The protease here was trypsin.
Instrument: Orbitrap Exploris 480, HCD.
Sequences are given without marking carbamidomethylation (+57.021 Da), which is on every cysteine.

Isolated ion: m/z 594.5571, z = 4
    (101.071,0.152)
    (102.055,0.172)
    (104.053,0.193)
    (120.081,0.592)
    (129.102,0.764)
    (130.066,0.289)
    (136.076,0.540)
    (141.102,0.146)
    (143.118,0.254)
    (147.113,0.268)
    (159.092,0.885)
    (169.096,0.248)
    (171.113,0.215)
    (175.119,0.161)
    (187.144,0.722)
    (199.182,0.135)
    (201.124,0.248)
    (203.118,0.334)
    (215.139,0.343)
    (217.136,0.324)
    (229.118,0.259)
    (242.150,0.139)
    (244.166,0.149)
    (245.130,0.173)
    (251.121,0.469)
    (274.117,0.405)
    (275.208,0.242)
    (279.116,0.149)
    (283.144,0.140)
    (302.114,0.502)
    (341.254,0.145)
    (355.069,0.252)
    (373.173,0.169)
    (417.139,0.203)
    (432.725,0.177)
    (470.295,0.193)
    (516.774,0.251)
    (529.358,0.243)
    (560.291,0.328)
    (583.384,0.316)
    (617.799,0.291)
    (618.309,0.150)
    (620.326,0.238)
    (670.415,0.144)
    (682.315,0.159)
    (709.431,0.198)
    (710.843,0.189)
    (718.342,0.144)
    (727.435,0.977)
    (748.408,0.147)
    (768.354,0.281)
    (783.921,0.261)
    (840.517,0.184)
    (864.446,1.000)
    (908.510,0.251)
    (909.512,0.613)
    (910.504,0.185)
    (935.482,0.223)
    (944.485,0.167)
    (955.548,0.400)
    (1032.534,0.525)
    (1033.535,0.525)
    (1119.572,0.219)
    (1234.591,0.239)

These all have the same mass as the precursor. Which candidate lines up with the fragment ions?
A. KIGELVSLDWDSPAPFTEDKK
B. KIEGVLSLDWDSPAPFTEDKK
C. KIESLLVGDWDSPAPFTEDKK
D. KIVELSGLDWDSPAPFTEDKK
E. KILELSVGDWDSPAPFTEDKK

(D)
The counts of b and y ions that match are 17 for A, 17 for B, 16 for C, 21 for D and 16 for E.

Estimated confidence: 99%
Fragment ions:
y1 +K 147.113
y2 +K 275.208
y5 +TED 620.326
y7 +PF 864.446
y7++ 432.725
y8 +A 935.482
y9 +P 1032.534
y9++ 516.774
y10 +S 1119.572
y10++ 560.291
y11 +D 1234.591
y11++ 617.799
y12++ +W 710.843
y13++ +D 768.354
b3 +KIV 341.254
b4 +E 470.295
b5 +L 583.384
b6 +S 670.415
b7 +G 727.435
b8 +L 840.517
b9 +D 955.548
y1-H2O 129.102
b7-H2O 709.431
int(PA-CO) 141.102
int(GL-CO) 143.118
int(PA) 169.096
int(GL) 171.113
int(LS) 201.124
int(PF-CO) 217.136
int(VE) 229.118
int(PF) 245.130
int(DW-CO) 274.117
int(DW) 302.114
int(EDK) 373.173
int(DWD) 417.139
int(PFTEDK) 718.342
imm(E) 102.055
imm(F) 120.081
imm(W) 159.092
y9 isotope 1033.535